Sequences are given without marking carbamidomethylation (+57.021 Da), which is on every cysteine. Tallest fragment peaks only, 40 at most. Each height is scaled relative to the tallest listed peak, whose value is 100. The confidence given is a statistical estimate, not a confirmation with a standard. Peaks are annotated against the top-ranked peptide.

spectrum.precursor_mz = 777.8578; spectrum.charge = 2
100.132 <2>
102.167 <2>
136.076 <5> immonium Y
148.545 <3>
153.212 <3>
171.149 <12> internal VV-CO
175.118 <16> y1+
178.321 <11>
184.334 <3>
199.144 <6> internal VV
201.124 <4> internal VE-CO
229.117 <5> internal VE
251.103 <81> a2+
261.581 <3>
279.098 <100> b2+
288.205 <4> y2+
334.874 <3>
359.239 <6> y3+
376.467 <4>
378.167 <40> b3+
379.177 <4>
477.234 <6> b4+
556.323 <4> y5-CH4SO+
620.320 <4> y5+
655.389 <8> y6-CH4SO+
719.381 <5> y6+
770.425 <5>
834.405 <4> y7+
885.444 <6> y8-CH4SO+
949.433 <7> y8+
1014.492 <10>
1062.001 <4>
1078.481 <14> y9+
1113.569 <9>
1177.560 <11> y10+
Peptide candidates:
- DYVVEDDVNM[+15.9949]AIR | high
Molecular formula: C65H103N17O25S
Monoisotopic mass: 1553.7032 Da
Mass error: -1.4 ppm
Explained intensity: 84%
Bond coverage: 10 of 12
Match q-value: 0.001
Measured neutral mass: 1553.701 Da
Order not fixed by the main ion series: D1-Y2, N9-M10

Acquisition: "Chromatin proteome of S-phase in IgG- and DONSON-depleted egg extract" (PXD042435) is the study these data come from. Derived from Xenopus laevis. Recorded for this sample: material: egg extract replicating chromatin; fraction: band 06. Proteins were digested with trypsin. MS used: Orbitrap Fusion Lumos.